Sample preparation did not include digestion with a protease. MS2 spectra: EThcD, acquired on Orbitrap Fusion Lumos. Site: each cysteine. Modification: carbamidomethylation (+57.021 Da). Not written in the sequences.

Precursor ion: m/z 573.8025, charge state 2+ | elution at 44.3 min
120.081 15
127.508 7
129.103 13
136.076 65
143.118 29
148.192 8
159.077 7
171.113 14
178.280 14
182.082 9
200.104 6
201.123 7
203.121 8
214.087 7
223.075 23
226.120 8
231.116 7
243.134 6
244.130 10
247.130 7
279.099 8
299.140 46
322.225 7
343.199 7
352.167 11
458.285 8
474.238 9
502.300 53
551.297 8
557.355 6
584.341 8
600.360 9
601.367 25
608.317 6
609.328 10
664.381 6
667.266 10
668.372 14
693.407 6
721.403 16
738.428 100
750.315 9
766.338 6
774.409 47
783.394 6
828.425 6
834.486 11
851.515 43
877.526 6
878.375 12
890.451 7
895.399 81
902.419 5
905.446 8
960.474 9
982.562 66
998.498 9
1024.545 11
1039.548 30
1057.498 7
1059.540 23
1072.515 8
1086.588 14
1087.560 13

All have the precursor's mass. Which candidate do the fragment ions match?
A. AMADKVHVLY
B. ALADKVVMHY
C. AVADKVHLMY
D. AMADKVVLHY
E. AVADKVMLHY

C - AVADKVHLMY. The number of matched b, y, c and z ions is 3 for A, 3 for B, 13 for C, 3 for D and 10 for E.

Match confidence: very high, 99%
Identified fragments:
136.076  Imm-Y
143.118  a2+
171.113  b2+
182.082  y1+
244.130  internal DK
343.199  internal DKV
502.300  c5+
584.341  b6+
600.360  c6-H+
601.367  c6+
693.407  a7+
721.403  b7+
738.428  c7+
774.409  z6+
834.486  b8+
851.515  c8+
890.451  z7+H+
960.474  z8+
982.562  c9+
1059.540  z9+